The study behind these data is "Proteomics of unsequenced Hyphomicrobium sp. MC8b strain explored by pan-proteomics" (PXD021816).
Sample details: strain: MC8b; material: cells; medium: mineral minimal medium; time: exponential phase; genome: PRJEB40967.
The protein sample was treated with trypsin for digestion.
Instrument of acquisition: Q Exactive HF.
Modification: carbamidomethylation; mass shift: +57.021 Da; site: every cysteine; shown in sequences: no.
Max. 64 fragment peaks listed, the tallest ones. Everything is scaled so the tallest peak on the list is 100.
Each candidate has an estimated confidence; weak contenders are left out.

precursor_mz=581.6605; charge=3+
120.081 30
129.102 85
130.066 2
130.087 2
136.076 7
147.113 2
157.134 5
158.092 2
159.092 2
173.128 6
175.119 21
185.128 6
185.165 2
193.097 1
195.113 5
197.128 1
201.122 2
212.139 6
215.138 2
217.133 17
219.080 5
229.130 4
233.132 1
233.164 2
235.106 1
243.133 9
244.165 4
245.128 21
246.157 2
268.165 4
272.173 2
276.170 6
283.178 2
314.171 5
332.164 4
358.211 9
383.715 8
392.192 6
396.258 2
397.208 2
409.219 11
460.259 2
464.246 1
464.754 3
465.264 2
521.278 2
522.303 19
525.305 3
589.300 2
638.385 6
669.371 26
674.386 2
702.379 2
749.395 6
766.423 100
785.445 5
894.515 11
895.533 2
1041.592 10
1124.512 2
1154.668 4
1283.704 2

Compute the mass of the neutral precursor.
Neutral mass = 3 × (m/z − 1.00728) = 1741.960 Da.

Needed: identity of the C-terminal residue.
Arginine, R.

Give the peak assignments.
m/z 120.081: imm F
m/z 136.076: imm Y
m/z 157.134: internal AL-CO
m/z 158.092: y1-NH3
m/z 175.119: y1
m/z 185.128: internal AL
m/z 212.139: b2-CH4SO
m/z 215.138: internal LE-CO
m/z 217.133: internal PF-CO
m/z 219.080: internal M[Oxidation]A
m/z 229.130: y2-NH3
m/z 235.106: internal YA
m/z 243.133: internal LE
m/z 245.128: internal PF
m/z 246.157: y2
m/z 276.170: internal FK
m/z 283.178: b3-CH4SO
m/z 314.171: internal ALE
m/z 332.164: internal M[Oxidation]AL
m/z 358.211: internal PFI
m/z 383.715: y6++
m/z 392.192: y3-NH3
m/z 396.258: b4-CH4SO
m/z 409.219: y3
m/z 460.259: b4
m/z 521.278: internal PFIY
m/z 522.303: y4
m/z 525.305: b5-CH4SO
m/z 589.300: b5
m/z 638.385: b6-CH4SO
m/z 669.371: y5
m/z 674.386: a6
m/z 702.379: b6
m/z 749.395: y6-NH3
m/z 766.423: y6
m/z 894.515: y7
m/z 1041.592: y8
m/z 1154.668: y9
m/z 1283.704: y10

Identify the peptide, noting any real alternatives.
KM[Oxidation]ALELFKPFIYAR
Conf.: 99%

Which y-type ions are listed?
y1, y2, y3, y4, y5, y6, y7, y8, y9 and y10.